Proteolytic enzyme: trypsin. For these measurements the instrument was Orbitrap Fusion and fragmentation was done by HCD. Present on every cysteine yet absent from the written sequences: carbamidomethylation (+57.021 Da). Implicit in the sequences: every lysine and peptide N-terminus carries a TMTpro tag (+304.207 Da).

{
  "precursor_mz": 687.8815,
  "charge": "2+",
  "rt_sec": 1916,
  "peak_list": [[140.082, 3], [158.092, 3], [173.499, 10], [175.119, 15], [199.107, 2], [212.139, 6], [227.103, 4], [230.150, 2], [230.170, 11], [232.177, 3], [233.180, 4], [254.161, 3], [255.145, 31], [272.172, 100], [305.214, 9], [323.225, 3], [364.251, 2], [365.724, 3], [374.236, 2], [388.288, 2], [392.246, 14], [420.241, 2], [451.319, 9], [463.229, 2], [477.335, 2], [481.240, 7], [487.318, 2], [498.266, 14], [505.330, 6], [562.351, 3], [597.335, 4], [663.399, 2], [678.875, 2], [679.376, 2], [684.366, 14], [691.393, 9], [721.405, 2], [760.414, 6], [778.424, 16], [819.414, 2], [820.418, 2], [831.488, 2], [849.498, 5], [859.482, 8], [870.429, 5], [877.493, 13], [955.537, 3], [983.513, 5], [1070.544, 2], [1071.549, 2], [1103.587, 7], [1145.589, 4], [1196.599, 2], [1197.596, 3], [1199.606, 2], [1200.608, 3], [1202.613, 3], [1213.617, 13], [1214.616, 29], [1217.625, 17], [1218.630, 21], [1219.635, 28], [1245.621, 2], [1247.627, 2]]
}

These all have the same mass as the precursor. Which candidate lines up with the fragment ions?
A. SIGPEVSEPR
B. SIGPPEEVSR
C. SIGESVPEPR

It's C: SIGESVPEPR.

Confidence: almost certain
What each peak is: y1 = 175.12; y2 = 272.17; y4 = 498.27; y5 = 597.34; y6 = 684.37; y8 = 870.43; y9 = 983.51; b1 = 392.25; b2 = 505.33; b3 = 562.35; b4 = 691.39; b5 = 778.42; b6 = 877.49; b8 = 1103.59; y1-NH3 = 158.09; y2-H2O = 254.16; y2-NH3 = 255.15; y4-NH3 = 481.24; b2-H2O = 487.32; b5-H2O = 760.41; b6-H2O = 859.48; a1 = 364.25; a2 = 477.34; a4 = 663.40; a6 = 849.50; precursor-H2O^2 = 678.88; int PE-CO = 199.11; int PE = 227.10; intact tag = 305.21; precursor-H2O^2 iso1 = 679.38